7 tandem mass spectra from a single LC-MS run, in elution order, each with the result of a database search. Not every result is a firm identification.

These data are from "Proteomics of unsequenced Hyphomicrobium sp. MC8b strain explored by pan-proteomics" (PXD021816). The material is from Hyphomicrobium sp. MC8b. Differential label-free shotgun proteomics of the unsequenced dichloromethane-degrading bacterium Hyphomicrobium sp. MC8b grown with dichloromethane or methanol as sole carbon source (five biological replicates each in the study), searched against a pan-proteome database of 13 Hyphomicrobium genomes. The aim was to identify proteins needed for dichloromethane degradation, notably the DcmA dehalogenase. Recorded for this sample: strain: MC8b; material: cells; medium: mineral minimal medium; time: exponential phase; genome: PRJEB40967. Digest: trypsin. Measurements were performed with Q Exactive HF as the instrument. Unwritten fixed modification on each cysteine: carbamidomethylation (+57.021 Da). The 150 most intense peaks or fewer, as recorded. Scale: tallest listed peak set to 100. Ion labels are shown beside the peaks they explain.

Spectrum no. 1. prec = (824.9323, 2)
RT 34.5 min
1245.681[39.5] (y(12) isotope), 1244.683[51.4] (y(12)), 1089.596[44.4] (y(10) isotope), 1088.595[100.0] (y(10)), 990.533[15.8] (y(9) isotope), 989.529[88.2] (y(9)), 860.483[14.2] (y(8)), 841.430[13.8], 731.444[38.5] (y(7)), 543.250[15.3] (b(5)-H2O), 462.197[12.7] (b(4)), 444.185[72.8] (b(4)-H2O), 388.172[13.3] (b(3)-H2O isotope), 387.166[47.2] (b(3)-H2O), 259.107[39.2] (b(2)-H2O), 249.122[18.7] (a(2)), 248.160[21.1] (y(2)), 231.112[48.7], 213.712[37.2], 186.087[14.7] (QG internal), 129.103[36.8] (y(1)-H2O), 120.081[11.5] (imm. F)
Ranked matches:
#1 EFQGVVEEGQGK[Methyl]VTK (fair, 80%)

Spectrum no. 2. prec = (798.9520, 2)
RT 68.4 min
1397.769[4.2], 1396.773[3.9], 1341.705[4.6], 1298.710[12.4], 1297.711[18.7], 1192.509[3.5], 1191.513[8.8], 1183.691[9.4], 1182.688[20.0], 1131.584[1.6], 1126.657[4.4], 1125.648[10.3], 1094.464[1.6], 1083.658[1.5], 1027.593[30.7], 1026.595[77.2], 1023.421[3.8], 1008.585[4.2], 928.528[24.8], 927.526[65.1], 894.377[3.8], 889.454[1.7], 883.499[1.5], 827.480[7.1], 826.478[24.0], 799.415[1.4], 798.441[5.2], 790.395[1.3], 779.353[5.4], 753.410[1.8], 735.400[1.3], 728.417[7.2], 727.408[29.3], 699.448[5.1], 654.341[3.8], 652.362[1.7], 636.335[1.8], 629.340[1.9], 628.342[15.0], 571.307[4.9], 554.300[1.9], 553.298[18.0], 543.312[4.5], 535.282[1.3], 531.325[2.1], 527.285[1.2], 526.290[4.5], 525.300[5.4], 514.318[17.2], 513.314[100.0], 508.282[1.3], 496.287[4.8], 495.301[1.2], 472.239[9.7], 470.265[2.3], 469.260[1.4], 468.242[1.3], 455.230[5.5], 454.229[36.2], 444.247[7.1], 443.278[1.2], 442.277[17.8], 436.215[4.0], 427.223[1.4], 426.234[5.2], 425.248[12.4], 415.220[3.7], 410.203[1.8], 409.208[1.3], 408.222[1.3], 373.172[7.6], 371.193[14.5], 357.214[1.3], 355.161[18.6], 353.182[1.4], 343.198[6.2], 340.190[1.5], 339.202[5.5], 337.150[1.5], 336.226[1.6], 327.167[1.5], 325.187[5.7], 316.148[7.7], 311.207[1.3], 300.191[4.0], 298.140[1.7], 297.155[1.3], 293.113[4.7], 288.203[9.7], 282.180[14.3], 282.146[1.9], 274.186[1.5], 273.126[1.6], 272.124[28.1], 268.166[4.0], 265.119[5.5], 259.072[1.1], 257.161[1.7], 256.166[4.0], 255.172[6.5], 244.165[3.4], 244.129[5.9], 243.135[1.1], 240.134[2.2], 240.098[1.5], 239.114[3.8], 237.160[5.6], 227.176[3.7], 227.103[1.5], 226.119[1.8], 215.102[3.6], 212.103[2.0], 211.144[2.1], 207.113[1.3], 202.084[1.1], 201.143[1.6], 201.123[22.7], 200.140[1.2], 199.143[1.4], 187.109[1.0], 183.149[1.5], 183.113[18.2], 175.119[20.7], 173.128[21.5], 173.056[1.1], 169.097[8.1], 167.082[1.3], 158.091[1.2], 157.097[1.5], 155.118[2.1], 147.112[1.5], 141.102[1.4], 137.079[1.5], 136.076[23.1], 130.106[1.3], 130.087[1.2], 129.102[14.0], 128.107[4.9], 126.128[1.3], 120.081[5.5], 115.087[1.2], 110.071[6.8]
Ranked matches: none found

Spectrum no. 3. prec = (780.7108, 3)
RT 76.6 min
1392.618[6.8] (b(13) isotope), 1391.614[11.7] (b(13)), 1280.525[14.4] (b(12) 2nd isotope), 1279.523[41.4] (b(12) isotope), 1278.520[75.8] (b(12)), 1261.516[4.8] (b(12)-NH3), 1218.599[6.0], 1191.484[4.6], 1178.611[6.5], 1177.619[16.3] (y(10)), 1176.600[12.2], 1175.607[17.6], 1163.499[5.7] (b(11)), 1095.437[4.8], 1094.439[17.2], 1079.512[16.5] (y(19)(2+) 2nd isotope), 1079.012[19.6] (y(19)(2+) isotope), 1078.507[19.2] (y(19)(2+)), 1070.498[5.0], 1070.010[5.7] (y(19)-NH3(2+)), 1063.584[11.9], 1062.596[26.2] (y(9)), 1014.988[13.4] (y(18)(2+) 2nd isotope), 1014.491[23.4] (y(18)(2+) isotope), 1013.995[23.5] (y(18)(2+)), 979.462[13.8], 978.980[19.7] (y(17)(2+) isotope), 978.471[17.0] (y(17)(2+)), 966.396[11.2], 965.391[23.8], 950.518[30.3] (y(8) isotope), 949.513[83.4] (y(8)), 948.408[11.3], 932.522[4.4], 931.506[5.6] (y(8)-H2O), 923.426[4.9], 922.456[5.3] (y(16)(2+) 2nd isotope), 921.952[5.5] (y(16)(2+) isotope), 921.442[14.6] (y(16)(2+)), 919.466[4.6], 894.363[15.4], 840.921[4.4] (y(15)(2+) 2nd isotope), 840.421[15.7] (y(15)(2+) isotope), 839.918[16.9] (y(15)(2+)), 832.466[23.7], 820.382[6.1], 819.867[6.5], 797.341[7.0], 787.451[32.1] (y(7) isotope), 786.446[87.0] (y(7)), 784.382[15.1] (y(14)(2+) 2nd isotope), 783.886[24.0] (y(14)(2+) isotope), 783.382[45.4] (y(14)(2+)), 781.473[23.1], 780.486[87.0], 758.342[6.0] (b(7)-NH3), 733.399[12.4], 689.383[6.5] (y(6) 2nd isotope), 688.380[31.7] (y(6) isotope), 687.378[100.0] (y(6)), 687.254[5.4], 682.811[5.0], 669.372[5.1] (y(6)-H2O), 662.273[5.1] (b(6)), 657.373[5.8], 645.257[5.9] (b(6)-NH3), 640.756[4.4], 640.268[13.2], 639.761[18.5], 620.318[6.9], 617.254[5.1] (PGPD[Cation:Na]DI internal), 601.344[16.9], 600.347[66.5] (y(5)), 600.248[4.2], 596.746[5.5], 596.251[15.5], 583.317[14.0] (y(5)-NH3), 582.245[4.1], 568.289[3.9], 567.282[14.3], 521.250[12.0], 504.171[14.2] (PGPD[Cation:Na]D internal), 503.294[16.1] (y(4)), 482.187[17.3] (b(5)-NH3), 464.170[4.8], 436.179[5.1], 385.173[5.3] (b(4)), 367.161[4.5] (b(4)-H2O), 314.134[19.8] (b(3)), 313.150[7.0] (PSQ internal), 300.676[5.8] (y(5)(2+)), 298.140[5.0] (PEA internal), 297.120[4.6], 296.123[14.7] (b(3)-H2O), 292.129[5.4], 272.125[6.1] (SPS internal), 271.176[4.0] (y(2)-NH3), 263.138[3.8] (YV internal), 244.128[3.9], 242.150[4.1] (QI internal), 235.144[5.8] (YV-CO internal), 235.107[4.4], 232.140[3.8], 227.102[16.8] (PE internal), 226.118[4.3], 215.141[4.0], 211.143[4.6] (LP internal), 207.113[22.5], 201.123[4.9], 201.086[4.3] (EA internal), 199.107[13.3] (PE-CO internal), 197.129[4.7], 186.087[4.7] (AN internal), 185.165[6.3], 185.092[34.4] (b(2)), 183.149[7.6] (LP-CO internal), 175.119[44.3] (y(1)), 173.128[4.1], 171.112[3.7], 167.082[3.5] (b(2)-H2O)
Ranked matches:
#1 SPEANYLPGPDDIYVSPSQIR plus a sodium ion in place of a proton (+21.982 Da), site not determined (good, 90%)

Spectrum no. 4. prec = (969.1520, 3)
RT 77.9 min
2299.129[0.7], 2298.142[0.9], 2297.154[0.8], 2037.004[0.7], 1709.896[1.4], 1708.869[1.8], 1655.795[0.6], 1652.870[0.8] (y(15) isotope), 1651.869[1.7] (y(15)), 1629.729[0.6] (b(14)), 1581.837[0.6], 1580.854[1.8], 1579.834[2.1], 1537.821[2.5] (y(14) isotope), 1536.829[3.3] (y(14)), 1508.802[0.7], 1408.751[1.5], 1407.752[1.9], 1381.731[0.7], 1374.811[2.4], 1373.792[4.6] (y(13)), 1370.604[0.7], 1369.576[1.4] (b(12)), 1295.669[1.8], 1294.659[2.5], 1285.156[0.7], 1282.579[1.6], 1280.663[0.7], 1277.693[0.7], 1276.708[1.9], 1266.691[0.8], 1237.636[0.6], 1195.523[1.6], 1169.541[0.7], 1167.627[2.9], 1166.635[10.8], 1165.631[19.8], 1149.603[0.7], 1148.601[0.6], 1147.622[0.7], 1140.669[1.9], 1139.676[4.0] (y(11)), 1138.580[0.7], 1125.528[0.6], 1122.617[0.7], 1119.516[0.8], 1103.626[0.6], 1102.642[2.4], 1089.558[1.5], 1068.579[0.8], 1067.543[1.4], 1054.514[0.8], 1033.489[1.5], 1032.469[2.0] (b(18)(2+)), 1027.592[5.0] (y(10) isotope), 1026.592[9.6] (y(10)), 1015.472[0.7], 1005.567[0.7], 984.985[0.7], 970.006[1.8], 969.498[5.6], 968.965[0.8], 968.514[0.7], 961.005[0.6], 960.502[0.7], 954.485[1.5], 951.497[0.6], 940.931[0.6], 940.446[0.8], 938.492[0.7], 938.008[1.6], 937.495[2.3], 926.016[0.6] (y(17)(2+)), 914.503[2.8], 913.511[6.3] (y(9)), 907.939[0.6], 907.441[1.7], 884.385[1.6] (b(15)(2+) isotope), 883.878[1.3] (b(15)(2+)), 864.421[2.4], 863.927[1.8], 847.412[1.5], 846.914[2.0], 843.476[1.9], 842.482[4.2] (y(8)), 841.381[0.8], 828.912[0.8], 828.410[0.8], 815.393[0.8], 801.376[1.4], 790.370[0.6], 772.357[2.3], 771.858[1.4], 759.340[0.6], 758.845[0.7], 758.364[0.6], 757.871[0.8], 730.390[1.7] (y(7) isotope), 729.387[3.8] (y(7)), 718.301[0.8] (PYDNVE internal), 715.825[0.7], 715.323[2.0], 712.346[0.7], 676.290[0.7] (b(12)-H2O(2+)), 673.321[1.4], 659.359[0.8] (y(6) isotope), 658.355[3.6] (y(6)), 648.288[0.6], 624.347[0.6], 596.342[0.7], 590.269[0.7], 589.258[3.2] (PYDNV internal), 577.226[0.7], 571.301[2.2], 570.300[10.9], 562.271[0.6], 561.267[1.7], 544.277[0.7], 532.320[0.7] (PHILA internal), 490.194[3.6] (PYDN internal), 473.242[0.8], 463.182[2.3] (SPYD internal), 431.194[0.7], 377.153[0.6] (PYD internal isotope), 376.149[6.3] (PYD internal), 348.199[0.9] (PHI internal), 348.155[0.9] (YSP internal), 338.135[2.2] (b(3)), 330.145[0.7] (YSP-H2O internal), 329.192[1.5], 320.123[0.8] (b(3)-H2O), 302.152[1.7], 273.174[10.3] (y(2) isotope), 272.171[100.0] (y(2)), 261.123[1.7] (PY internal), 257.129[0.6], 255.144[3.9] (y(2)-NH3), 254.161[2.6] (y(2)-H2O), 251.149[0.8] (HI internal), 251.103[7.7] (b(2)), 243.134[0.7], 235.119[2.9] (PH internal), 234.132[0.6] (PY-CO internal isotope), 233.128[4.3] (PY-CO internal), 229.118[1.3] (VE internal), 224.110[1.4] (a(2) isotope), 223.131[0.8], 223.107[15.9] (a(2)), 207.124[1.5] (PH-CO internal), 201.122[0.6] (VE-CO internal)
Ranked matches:
#1 SYSPYDNVEAKDYPHILALAGLTDPR (good, 90%)
Bonds covered: 14 of 25
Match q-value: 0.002
Residues the ladder does not order: S1-Y2, P4-E9, A10-K11, G21-D24, P25-R26

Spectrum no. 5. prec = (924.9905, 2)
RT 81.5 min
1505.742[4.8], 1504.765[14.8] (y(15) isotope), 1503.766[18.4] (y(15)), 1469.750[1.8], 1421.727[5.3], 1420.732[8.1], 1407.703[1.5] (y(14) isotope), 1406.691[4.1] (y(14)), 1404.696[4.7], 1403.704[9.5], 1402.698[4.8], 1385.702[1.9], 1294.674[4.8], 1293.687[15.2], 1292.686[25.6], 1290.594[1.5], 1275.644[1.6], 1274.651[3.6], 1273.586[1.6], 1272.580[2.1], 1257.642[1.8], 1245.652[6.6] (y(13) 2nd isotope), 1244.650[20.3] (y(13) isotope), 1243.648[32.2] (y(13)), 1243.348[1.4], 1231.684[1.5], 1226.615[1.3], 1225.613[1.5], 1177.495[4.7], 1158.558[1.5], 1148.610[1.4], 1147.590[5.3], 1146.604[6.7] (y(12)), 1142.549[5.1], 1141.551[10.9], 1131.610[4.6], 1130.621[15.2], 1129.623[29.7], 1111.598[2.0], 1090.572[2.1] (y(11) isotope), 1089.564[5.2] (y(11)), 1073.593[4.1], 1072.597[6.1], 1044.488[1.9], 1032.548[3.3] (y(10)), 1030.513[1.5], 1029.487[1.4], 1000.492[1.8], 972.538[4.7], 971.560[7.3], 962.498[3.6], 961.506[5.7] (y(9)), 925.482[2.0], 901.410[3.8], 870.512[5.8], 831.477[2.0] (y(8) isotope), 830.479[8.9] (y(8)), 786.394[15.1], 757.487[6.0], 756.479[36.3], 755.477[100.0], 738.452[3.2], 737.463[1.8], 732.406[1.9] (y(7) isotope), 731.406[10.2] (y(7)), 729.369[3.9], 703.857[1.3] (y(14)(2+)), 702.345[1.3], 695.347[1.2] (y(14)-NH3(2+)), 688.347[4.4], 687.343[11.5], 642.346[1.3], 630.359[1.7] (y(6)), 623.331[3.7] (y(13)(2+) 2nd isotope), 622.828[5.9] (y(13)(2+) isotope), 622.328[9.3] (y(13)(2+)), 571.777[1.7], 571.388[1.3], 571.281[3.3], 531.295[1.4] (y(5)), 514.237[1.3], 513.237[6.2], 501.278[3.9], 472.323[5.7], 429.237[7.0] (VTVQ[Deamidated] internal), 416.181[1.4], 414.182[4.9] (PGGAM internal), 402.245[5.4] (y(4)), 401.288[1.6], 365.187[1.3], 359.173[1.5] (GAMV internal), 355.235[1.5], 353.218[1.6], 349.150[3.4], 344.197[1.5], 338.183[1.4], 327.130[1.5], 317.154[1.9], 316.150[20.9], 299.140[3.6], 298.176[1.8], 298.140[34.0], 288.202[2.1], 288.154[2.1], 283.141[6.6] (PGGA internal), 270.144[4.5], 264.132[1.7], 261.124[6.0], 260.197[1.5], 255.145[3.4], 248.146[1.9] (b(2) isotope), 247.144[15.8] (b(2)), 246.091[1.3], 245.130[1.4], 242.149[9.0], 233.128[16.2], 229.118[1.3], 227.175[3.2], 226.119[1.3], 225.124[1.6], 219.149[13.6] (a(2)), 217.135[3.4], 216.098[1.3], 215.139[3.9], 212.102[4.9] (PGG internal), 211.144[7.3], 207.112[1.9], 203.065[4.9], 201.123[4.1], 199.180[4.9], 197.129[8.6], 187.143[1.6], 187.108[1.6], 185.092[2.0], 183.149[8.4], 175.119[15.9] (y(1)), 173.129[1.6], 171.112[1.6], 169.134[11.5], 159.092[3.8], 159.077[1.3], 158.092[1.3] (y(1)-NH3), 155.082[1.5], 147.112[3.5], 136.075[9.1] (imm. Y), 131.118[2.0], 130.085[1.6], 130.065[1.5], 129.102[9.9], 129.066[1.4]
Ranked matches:
#1 FVVPYPGGAMVTVQ[Deamidated]IGGR (firm, 98%)
Bonds covered: 14 of 17
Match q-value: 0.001
Residues the ladder does not order: F1-V2, I15-G17

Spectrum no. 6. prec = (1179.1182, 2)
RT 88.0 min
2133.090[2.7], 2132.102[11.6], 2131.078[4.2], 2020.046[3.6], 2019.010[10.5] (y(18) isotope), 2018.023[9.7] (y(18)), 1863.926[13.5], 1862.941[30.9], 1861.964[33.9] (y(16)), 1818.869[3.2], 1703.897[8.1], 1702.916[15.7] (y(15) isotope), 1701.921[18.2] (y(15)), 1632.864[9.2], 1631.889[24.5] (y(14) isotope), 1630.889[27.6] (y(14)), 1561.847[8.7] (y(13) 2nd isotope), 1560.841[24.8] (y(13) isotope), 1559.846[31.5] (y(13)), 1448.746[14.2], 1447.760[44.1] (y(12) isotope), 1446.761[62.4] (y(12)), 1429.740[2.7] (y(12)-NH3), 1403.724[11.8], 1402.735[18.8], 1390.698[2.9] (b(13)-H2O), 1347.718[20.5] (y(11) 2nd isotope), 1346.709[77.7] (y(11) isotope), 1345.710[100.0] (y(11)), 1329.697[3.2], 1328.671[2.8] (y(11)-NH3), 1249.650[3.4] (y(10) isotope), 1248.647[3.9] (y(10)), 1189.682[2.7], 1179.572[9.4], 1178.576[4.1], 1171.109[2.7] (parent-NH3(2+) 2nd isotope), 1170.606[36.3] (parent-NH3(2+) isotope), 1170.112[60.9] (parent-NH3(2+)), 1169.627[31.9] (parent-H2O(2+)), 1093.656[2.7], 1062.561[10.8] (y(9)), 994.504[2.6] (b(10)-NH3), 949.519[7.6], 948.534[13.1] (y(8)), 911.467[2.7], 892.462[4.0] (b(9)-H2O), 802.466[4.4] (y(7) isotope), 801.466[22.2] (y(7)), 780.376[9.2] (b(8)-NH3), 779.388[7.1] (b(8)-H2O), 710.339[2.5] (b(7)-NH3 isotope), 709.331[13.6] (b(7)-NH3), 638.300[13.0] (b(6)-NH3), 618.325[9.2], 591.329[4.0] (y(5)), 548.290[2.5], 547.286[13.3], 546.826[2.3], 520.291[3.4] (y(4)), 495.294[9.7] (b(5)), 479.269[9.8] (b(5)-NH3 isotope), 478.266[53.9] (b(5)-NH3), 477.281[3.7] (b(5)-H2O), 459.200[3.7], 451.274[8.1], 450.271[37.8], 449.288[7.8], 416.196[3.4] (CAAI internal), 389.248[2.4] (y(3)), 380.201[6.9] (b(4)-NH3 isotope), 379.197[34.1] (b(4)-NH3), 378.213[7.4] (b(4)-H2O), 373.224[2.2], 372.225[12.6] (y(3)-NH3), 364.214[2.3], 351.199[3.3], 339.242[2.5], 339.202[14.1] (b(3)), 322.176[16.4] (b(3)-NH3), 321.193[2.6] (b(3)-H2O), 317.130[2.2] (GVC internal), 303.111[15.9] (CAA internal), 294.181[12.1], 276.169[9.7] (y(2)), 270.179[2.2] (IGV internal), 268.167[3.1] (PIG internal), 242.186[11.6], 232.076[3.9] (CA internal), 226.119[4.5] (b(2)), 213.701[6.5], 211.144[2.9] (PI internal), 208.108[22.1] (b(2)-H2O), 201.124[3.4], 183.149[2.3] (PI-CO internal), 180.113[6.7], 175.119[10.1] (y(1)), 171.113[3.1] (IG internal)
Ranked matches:
#1 QPIGVCAAITPWNFPIAMITR selected as M+1 (firm, 99%)
Bonds covered: 17 of 20
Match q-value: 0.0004
Residues the ladder does not order: Q1-P2, G4-V5, P15-I16

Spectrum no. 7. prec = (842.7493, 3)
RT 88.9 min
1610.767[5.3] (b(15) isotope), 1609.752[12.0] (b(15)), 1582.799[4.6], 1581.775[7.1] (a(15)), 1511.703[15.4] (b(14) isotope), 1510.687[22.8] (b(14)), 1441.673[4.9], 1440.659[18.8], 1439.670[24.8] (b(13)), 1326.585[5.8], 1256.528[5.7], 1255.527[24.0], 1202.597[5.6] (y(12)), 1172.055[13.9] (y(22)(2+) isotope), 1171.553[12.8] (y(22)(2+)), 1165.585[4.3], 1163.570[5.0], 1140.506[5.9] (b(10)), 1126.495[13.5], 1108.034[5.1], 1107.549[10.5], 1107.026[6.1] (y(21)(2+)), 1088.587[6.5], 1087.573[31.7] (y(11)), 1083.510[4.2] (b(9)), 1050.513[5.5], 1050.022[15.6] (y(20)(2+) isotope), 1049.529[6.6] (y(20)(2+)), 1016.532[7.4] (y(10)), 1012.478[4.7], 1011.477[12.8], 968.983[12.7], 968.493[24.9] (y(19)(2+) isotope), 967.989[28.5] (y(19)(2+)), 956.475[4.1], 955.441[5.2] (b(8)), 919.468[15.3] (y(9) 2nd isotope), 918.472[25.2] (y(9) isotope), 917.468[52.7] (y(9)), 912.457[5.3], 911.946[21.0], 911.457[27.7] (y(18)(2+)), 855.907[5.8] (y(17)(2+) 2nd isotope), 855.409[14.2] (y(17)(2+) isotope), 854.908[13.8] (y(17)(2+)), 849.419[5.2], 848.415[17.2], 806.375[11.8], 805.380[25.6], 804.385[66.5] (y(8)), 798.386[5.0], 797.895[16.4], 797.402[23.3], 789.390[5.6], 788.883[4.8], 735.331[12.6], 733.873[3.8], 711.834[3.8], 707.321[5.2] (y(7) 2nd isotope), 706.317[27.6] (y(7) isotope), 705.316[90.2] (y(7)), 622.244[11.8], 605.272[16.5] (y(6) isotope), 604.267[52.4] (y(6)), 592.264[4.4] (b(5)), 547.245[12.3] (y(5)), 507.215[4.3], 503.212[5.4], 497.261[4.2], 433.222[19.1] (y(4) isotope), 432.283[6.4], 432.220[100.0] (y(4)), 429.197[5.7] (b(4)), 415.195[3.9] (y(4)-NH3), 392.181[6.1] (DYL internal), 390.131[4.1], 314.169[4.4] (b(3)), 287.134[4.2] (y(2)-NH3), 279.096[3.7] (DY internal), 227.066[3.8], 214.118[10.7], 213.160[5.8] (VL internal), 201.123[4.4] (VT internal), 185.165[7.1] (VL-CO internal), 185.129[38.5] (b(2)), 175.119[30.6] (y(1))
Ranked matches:
#1 ALEDYLIDQGLADAVLVTGDGAER + a sodium ion in place of a proton (+21.982 Da) (site open) (good, 90%)